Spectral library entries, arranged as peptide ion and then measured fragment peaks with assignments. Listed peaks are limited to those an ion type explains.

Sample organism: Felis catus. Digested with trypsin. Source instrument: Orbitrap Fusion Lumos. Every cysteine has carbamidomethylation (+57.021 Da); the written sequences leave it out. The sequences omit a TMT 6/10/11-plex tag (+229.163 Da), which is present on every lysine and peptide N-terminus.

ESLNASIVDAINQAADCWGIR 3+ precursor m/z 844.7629
159.091 [4] imm W;
175.118 [23] y1;
187.070 [4] int DA;
215.101 [9] int VD;
230.169 [4] cleaved tag;
243.108 [12] int NQ;
286.139 [7] int VDA;
288.202 [4] y2;
314.145 [6] int NQA;
328.185 [8] int IVD;
345.223 [19] y3;
359.211 [6] b1;
415.217 [4] int SIVD;
446.243 [11] b2;
514.276 [3] y4-NH3;
531.302 [10] y4;
559.327 [21] b3;
673.370 [39] b4;
691.332 [51] y5;
716.412 [6] a5;
744.407 [39] b5;
803.442 [7] a6;
806.360 [26] y6;
813.428 [94] b6-H2O;
831.439 [100] b6;
877.396 [54] y7;
916.528 [8] a7;
926.512 [16] b7-H2O;
944.522 [49] b7;
948.433 [52] y8;
1043.591 [20] b8;
1058.479 [5] y9-H2O;
1059.468 [11] y9-NH3;
1076.491 [20] y9;
1158.618 [32] b9;
1173.508 [14] y10-NH3;
1190.534 [58] y10;
1229.654 [28] b10;
1286.592 [4] y11-NH3;
1303.617 [13] y11;
1342.738 [6] b11;
1374.654 [5] y12;
1489.680 [9] y13;
1588.750 [5] y14
Confidence: confident

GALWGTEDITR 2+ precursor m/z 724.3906
102.055 [2] imm E;
112.086 [3] imm R-NH3;
158.092 [6] y1-NH3;
159.091 [3] imm W;
175.118 [35] y1;
215.139 [3] int IT;
230.169 [26] cleaved tag;
259.139 [13] y2-NH3;
259.196 [4] a1;
276.166 [7] y2;
287.191 [13] b1;
330.233 [15] a2;
346.123 [4] int TED;
358.228 [37] b2;
372.224 [3] y3-NH3;
389.249 [72] y3;
403.145 [5] int GTED;
443.316 [10] a3;
471.311 [52] b3;
487.250 [3] y4-NH3;
504.276 [17] y4;
629.394 [10] a4;
633.317 [4] y5;
657.389 [31] b4;
714.410 [21] b5;
715.383 [19] prec-H2O^2;
787.464 [5] a6;
791.386 [28] y7;
797.447 [3] b6-H2O;
815.457 [12] b6;
916.503 [6] a7;
944.499 [17] b7;
960.433 [3] y8-NH3;
977.464 [32] y8;
1041.519 [3] b8-H2O;
1059.525 [100] b8;
1090.547 [17] y9;
1161.582 [10] y10;
1172.610 [13] b9
Confidence: confident

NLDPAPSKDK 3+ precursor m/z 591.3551
230.169 [25] cleaved tag;
316.218 [2] a1;
344.212 [12] b1;
376.274 [21] y1;
424.783 [2] y3^2;
429.300 [4] a2;
457.296 [6] b2;
491.302 [2] y2;
516.824 [29] y5^2;
552.345 [4] y6^2;
555.295 [2] b3-NH3;
572.322 [76] b3;
585.346 [2] prec-H2O^3;
585.681 [6] prec-NH3^3;
600.869 [100] y7^2;
657.377 [3] int PSKD;
658.382 [5] y8^2;
698.893 [9] b9^2;
712.420 [3] a5;
714.924 [4] y9^2;
740.411 [6] b5;
825.463 [4] int PAPSKD;
935.590 [2] y4;
1032.640 [8] y5;
1200.721 [3] y7
Confidence: confident